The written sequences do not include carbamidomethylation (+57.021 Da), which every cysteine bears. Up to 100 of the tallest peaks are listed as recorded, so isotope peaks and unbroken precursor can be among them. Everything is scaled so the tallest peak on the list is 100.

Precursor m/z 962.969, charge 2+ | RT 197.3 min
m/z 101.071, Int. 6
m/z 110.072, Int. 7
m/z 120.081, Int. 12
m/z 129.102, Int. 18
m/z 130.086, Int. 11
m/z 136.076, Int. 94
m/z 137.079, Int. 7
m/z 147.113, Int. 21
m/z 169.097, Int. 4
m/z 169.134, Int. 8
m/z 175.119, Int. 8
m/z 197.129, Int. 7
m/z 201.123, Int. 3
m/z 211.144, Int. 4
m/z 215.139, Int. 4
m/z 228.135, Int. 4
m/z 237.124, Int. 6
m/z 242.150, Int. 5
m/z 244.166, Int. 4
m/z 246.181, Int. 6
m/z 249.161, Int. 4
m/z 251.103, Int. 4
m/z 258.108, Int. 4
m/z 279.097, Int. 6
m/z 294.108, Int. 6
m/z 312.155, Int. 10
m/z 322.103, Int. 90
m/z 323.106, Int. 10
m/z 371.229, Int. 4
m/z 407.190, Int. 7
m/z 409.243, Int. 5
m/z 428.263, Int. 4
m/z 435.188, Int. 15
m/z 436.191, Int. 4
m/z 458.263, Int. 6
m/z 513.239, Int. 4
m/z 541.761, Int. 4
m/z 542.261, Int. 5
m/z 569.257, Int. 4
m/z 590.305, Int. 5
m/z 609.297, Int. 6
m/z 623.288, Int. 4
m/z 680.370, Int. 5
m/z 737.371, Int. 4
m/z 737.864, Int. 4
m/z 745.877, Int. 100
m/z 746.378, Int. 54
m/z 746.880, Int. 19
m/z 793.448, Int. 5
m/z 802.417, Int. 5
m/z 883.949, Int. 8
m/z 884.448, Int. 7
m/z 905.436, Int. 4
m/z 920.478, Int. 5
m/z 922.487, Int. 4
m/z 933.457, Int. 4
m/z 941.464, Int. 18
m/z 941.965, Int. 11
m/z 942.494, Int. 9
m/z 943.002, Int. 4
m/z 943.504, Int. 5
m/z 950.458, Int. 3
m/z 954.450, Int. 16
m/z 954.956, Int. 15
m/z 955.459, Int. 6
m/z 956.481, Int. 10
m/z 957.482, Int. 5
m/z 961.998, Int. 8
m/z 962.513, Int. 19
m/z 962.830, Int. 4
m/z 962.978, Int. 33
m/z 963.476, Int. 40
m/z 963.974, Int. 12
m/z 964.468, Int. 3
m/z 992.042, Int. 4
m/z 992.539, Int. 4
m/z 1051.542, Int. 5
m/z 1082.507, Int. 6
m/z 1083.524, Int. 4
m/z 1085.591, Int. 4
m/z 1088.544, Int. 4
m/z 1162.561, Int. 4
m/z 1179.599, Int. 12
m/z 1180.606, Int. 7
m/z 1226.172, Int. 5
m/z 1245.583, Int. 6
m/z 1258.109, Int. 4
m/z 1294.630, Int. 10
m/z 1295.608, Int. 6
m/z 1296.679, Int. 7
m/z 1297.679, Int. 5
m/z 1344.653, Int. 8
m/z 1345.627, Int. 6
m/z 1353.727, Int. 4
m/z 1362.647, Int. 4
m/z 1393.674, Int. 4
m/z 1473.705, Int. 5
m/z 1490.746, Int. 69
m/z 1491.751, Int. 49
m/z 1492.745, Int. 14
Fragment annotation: 101.071: imm Q, 129.102: y1-H2O, 130.086: y1-NH3, 136.076: imm Y, 137.079: imm Y 13C, 147.113: y1, 169.134: PV-CO internal, 197.129: PV internal, 211.144: IP internal, 246.181: y2, 251.103: DY-CO internal, 258.108: QE internal, 279.097: DY internal, 294.108: a2, 312.155: PVD internal, 322.103: b2, 323.106: b2 13C, 407.190: a3, 409.243: y3, 435.188: b3, 436.191: b3 13C, 569.257: PVDQE internal, 590.305: y9++, 680.370: y5, 737.371: y12-NH3++, 745.877: y12++, 746.378: y12++ 13C, 746.880: y12++ 13C2, 793.448: y6, 802.417: y13++, 883.949: y14++, 884.448: y14++ 13C, 922.487: y7, 954.450: prec-NH3++, 954.956: prec-NH3++ 13C, 955.459: prec-NH3++ 13C2, 1051.542: y8, 1162.561: y9-NH3, 1179.599: y9, 1180.606: y9 13C, 1294.630: y10, 1393.674: y11, 1473.705: y12-NH3, 1490.746: y12, 1491.751: y12 13C, 1492.745: y12 13C2
Call: [Carbamyl]-DYIPVDQEELRDYVK
Match probability: 0.99
Modified residues: carbamylation on the N-terminus | Formula: C85H129N21O30 | Calculated monoisotopic mass: 1923.9214 Da | Protein: Cytoplasmic dynein 1 heavy chain 1 (DYNC1H1, Q14204) | Neutral mass: 1923.923 Da | Stretches of unproven order: R11-D12

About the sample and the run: Sampled organism(s): Homo sapiens. Conditions of this sample: material: cell line; strain: KURAMOCHI. Cleaved with trypsin. The fragmentation method was HCD.